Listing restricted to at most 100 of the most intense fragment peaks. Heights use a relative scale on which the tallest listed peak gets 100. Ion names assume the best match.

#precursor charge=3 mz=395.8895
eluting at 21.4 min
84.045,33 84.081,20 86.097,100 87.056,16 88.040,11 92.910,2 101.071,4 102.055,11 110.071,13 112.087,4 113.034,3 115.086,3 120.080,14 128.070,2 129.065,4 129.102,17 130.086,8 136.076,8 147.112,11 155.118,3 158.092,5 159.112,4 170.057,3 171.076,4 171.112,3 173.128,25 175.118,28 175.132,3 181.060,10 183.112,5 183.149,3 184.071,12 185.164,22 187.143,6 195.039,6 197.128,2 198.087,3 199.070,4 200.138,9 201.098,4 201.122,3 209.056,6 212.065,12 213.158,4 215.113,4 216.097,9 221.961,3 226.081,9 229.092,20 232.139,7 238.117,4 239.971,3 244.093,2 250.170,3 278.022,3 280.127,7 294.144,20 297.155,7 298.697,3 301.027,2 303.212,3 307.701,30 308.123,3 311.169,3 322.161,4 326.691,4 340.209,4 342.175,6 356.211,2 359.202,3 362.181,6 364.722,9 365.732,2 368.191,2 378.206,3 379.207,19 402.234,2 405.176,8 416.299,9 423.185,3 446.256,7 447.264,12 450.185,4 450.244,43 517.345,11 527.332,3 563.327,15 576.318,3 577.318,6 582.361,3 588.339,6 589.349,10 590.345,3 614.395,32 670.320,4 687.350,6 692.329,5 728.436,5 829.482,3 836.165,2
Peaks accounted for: 175.118: y1 | 303.212: y2 | 416.299: y3 | 517.345: y4 | 614.395: y5 | 307.701: y5²⁺ | 728.436: y6 | 364.722: y6²⁺ | 829.482: y7 | 244.093: b2 | 158.092: y1-NH3 | 200.138: y3-NH3²⁺ | 250.170: y4-H2O²⁺ | 298.697: y5-H2O²⁺ | 356.211: y6-NH3²⁺ | 226.081: b2-H2O | 102.055: a1 | 216.097: a2 | 84.045: imm E-H2O | 84.081: imm K-NH3 | 86.097: imm L/I | 87.056: imm N | 112.087: imm R-NH3
ID: ENLTNPTLKR
ID confidence: confident, 99%
Could also be: none close
Calculated monoisotopic mass: 1184.6513 Da | Cleavages seen: 8 of 9 | Species: Nitrospira moscoviensis | Observed mass: 1184.647 Da | Residues whose order the peaks leave open: E1-N2

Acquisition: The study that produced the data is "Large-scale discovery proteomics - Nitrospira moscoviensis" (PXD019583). The sample was obtained from Nitrospira moscoviensis. Sample conditions: run type: fraction series; strain: M-1; genome: NZ_CP011801.1; material: cells; medium: NOB mineral salts medium with nitrite; setting: membrane bioreactor, steady state; extract: soluble protein fraction, high pH reversed-phase fractionated; fraction: high pH fraction 3. Enzymatic digestion was performed using trypsin. Run on Q Exactive.